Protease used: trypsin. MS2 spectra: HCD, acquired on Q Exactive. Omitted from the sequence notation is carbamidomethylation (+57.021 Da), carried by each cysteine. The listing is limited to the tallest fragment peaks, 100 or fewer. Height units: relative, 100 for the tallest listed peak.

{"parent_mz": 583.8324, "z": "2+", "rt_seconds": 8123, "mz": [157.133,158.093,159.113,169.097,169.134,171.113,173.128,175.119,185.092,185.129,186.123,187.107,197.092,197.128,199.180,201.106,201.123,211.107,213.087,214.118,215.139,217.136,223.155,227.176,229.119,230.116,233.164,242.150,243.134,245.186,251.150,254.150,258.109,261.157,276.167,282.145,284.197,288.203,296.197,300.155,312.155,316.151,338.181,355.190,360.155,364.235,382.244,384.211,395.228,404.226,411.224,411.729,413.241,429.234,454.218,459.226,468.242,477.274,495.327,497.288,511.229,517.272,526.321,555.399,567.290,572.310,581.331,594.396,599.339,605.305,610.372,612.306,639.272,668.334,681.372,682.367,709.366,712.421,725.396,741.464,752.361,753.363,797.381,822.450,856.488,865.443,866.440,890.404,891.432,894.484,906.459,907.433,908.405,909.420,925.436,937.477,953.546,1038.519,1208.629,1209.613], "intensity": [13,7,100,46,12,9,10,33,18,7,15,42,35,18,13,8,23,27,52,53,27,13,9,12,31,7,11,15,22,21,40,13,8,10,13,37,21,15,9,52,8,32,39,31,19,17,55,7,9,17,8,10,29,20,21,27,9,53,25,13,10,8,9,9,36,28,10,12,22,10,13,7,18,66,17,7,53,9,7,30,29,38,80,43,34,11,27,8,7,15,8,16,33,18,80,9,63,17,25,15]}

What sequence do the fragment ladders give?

Since the precursor at m/z 583.8324 has charge 2+, its neutral mass is 1165.650 Da.

Starting from water plus a proton (19.018), the y series reads from the C-terminus:
y2 245.186: +226.168 = tentatively L/I + L/I
y3 382.244: +137.058 = H
y4 495.327: +113.083 = L/I
y5 594.396: +99.069 = V
y6 741.464: +147.068 = F
y7 856.488: +115.024 = D
y8 953.546: +97.058 = P
Spacing between the final y ion and MH+: 213.11 = a gap that may be G + R, or N + V (this step gives no order)

Result: [213.11]PDFVLH[226.168], incomplete where a mass is shown. I and L are not distinguished.

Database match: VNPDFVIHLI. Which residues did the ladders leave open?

213.11 = VN (calculated 213.111)
226.168 = LI (calculated 226.168)
The whole peptide comes to 1165.650 Da, against 1165.650 measured.

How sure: almost certain
Assignments:
a2	186.123
b2-NH3	197.092
b2	214.118
y2-H2O	227.176
y2	245.186
y3-H2O	364.235
y3	382.244
y8(2+)	477.274
y4	495.327
y5	594.396
y6	741.464
y7	856.488
y8	953.546